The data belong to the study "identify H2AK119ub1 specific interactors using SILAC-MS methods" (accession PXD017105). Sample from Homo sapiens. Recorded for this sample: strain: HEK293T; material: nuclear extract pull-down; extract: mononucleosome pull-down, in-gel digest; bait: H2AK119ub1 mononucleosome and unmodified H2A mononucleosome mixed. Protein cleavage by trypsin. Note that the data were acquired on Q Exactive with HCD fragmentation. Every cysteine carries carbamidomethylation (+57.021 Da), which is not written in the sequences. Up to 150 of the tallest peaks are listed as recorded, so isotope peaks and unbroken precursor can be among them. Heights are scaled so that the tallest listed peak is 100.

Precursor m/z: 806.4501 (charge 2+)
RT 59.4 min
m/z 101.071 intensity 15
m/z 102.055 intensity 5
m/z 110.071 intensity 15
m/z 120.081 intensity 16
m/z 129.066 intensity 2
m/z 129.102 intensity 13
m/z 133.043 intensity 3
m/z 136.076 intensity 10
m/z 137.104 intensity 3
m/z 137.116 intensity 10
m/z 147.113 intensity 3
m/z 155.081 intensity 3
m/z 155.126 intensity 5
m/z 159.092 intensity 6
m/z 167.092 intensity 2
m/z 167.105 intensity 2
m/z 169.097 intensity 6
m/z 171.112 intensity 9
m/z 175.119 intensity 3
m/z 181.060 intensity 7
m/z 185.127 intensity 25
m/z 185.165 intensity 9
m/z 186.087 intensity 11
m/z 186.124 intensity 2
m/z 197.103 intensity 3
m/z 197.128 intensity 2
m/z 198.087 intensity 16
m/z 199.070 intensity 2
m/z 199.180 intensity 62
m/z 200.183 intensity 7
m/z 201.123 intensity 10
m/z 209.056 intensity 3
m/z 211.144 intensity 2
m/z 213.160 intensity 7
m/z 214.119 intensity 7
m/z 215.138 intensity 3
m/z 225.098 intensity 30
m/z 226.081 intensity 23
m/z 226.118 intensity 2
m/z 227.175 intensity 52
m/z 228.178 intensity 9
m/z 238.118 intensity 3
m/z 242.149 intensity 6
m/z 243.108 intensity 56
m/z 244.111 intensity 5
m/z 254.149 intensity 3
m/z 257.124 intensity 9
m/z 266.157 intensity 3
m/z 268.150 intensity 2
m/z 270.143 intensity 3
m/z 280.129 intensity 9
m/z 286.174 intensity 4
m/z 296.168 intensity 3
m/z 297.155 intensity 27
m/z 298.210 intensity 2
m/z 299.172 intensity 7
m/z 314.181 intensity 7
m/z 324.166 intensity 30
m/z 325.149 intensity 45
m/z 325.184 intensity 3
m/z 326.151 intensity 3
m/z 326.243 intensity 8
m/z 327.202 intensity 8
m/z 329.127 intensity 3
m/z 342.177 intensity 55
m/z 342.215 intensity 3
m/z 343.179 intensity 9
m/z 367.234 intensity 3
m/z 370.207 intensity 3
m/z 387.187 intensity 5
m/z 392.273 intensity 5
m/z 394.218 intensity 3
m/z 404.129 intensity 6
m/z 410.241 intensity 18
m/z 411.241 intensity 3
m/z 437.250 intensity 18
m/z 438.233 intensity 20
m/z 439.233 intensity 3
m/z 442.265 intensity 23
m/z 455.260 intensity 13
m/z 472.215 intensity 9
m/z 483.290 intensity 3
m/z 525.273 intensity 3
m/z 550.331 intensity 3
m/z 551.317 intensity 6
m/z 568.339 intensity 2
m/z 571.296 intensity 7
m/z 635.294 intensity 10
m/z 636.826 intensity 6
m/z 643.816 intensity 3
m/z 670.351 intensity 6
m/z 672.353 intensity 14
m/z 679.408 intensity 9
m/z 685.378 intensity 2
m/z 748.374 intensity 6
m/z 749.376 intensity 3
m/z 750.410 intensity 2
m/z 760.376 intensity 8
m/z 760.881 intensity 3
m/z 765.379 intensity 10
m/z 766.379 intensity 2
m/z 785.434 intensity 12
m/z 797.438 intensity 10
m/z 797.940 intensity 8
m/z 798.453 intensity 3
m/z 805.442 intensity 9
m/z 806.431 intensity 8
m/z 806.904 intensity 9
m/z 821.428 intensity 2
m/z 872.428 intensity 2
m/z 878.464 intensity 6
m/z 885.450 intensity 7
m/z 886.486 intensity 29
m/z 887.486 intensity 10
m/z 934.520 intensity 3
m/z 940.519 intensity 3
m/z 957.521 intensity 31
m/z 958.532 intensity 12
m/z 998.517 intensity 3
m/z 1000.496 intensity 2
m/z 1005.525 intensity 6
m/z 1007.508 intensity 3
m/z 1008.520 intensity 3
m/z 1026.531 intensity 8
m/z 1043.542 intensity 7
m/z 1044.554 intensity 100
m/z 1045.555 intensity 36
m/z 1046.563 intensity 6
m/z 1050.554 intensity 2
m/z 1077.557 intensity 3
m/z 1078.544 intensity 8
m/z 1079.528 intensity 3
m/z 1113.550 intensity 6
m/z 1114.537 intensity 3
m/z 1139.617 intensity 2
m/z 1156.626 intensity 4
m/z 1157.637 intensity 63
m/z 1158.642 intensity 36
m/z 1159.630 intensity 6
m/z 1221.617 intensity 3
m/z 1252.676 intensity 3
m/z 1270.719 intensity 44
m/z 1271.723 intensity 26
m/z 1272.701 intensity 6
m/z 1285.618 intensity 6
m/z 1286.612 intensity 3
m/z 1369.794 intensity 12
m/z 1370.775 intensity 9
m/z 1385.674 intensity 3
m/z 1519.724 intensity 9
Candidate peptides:
* QNVLLSATLTEGVTR(+10) (prob. 99%)
Formula: C62[13C]6H120N16[15N]4O24
Calculated monoisotopic mass: 1610.8867 Da
Mass error: -0.7 ppm
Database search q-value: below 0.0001
Protein's organism: Homo sapiens
Precursor neutral mass: 1610.886 Da
Residues the ladder does not order: Q1-N2, T10-E11, G12-V13
Annotation:
ion	m/z
y(1)	185.127
y(2)	286.174
y(4)	442.265
y(6)	672.353
y(7)	785.434
y(8)	886.486
y(9)	957.521
y(10)	1044.554
y(11)	1157.637
y(12)	1270.719
y(13)	1369.794
b(2)	243.108
b(3)	342.177
b(4)	455.260
b(5)	568.339
y(3)-H2O	367.234
y(11)-H2O	1139.617
b(2)-H2O	225.098
b(2)-NH3	226.081
b(3)-H2O	324.166
b(3)-NH3	325.149
b(4)-H2O	437.250
b(4)-NH3	438.233
b(5)-H2O	550.331
b(5)-NH3	551.317
a(1)	101.071
a(3)	314.181
precursor-H2O 2+	797.438
internal VL-CO	185.165
internal NV-CO	186.124
internal TL-H2O	197.128
internal LL-CO	199.180
internal LS	201.123
internal VL	213.160
internal NV	214.119
internal TL	215.138
internal LL	227.175
internal VLL	326.243
internal NVL	327.202
internal TEGV	387.187
immonium E	102.055
internal LL-CO 13C	200.183
internal LL 13C	228.178
b(2) 13C	244.111
b(3)-NH3 13C	326.151
b(3) 13C	343.179
b(4)-NH3 13C	439.233
precursor-H2O 2+ 13C	797.940
y(8) 13C	887.486
y(9) 13C	958.532
y(10) 13C	1045.555
y(10) 13C2	1046.563
y(11) 13C	1158.642
y(12) 13C	1271.723